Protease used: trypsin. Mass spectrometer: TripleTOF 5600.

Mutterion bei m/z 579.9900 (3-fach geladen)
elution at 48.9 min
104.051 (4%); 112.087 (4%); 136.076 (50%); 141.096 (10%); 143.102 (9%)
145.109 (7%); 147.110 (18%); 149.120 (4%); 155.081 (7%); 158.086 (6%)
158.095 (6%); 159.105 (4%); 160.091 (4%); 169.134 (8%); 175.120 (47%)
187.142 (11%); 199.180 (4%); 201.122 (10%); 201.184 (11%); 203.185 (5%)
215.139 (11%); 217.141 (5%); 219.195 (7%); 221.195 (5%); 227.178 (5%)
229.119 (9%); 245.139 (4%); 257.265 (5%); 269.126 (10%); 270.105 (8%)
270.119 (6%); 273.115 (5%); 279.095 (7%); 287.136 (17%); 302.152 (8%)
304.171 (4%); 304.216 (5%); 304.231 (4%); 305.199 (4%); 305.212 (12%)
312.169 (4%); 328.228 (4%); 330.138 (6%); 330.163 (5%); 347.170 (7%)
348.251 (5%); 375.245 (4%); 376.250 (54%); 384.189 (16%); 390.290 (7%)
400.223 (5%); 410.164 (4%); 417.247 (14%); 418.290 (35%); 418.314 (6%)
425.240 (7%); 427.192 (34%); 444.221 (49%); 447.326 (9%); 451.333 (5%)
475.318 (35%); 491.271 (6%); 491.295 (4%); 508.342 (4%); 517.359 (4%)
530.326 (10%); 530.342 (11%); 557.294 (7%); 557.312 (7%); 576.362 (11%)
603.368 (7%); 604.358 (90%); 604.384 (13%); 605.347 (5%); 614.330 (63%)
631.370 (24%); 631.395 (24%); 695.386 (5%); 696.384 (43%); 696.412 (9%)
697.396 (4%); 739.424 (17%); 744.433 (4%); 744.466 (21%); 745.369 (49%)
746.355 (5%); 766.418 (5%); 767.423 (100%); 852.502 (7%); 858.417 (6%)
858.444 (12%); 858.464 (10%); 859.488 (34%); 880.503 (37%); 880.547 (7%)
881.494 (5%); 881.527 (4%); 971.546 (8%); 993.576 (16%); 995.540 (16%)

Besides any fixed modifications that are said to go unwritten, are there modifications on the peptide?
Yes, this peptide has an iTRAQ 8-plex tag on the N-terminus.

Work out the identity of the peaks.
* 175.120 = y1
* 347.170 = y3
* 444.221 = y4
* 557.312 = y5
* 614.330 = y6
* 745.369 = y7
* 858.444 = y8
* 971.546 = y9
* 376.250 = b1
* 475.318 = b2
* 604.358 = b3
* 767.423 = b4
* 880.503 = b5
* 993.576 = b6
* 158.095 = y1-NH3
* 273.115 = y2-NH3
* 330.138 = y3-NH3
* 427.192 = y4-NH3
* 348.251 = a1
* 447.326 = a2
* 576.362 = a3
* 155.081 = int(PG)
* 201.122 = int(VE-CO)
* 229.119 = int(VE)
* 302.152 = int(LMG)
* 104.051 = immonium M
* 112.087 = immonium R-NH3
* 136.076 = immonium Y
* 305.212 = tag ion

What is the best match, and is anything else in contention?
(+304.21)-AVEYLLMGIPGDR [fairly high]

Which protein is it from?
UV excision repair protein RAD23 homolog B (Rad23b, P54728), residues 221 to 233.

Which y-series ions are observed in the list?
y1, y3, y4, y5, y6, y7, y8 and y9.